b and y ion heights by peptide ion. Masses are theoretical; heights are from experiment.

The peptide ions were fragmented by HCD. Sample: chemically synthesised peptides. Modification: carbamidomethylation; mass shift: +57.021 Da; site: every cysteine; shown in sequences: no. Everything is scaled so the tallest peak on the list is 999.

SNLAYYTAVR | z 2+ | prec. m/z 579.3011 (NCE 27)
175.119; 40 = y1
202.082; 809 = b2
274.187; 30 = y2
315.166; 500 = b3
345.224; 50 = y3
386.203; 190 = b4
386.703; 20 = y6 2+
446.272; 160 = y4
478.764; 20 = y8 2+
549.267; 40 = b5
609.336; 500 = y5
772.399; 999 = y6
843.436; 869 = y7
956.520; 270 = y8

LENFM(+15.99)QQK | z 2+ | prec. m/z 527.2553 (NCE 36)
147.113; 235 = y1
243.134; 979 = b2
275.171; 275 = y2
349.171; 31 = y5 2+
357.177; 184 = b3
403.230; 275 = y3
504.245; 31 = b4
550.265; 560 = y4
697.334; 438 = y5
811.377; 999 = y6
940.419; 387 = y7

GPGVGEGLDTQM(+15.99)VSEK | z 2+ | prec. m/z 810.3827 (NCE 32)
147.113; 460 = y1
155.081; 549 = b2
212.103; 999 = b3
276.155; 230 = y2
311.171; 370 = b4
363.187; 649 = y3
368.193; 150 = b5
462.256; 210 = y4
497.235; 170 = b6
609.291; 230 = y5
667.341; 90 = b8
737.350; 130 = y6
781.872; 90 = y15 2+
782.368; 170 = b9
838.398; 240 = y7
953.424; 350 = y8
1066.509; 110 = y9
1123.530; 420 = y10
1252.573; 170 = y11
1309.594; 819 = y12
1465.684; 110 = y14

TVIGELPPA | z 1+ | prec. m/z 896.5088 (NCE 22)
187.108; 20 = y2
284.160; 999 = y3
314.207; 10 = b3
397.245; 60 = y4
500.271; 90 = b5
613.356; 280 = b6
696.393; 20 = y7
710.408; 60 = b7

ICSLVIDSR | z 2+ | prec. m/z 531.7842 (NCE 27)
175.119; 10 = y1
262.151; 290 = y2
274.122; 450 = b2
361.154; 150 = b3
377.178; 80 = y3
474.238; 40 = b4
475.242; 190 = y8 2+
490.262; 250 = y4
573.307; 40 = b5
589.330; 300 = y5
702.414; 170 = y6
789.446; 999 = y7
949.477; 200 = y8

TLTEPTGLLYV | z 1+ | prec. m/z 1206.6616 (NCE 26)
215.139; 30 = b2
643.330; 70 = b6
700.351; 90 = b7
762.440; 999 = y7
813.435; 480 = b8
891.482; 110 = y8
926.519; 589 = b9
992.530; 70 = y9
1089.583; 260 = b10